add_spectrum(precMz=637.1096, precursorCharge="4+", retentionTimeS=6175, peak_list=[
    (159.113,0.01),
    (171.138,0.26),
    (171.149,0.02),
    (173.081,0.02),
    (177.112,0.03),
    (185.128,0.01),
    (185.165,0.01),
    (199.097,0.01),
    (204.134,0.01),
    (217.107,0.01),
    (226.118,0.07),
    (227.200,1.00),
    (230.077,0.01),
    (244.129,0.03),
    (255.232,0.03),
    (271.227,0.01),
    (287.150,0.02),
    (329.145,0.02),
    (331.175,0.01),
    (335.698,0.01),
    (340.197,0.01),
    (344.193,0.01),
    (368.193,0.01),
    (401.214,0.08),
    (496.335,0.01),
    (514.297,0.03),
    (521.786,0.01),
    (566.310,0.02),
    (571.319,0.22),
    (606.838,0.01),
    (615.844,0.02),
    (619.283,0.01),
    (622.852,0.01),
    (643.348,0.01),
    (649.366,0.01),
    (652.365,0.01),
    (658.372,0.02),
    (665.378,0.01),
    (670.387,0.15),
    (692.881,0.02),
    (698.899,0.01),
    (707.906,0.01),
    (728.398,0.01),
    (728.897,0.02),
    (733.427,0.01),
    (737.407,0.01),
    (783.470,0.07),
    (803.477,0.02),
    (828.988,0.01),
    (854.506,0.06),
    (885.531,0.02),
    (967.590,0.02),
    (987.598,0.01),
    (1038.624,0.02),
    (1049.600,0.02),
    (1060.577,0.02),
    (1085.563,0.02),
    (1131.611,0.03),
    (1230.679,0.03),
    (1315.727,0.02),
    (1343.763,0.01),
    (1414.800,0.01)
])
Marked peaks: y(2) +GK 204.134, y(14) 1343.763, y(19) 2+ 987.598, y(24) 4+ 622.852, b(3) +GSV 244.129, b(12) 2+ 652.365, b(14) 2+ +VA 737.407, b(3)-H2O 226.118, b(10)-H2O 1085.563, b(12)-H2O 2+ 643.348, b(13)-H2O 2+ 692.881, b(14)-H2O 2+ 728.398, b(14)-NH3 2+ 728.897
Proposed peptide: GSVVDNVLYRVTVALALVGIGGM[+57.0215]GK - 25% or GSVVDNVLYRVTVALALVGIGGMGK[+57.0215] - 10% or none of these - 65%
The doubt is over which residue is modified.
Measured neutral mass: 2544.409 Da

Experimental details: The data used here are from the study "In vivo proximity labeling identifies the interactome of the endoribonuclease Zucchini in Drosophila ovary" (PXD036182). The sample comes from Drosophila melanogaster. The protease here was trypsin. Tandem mass spectra were obtained on Orbitrap Eclipse by means of HCD fragmentation.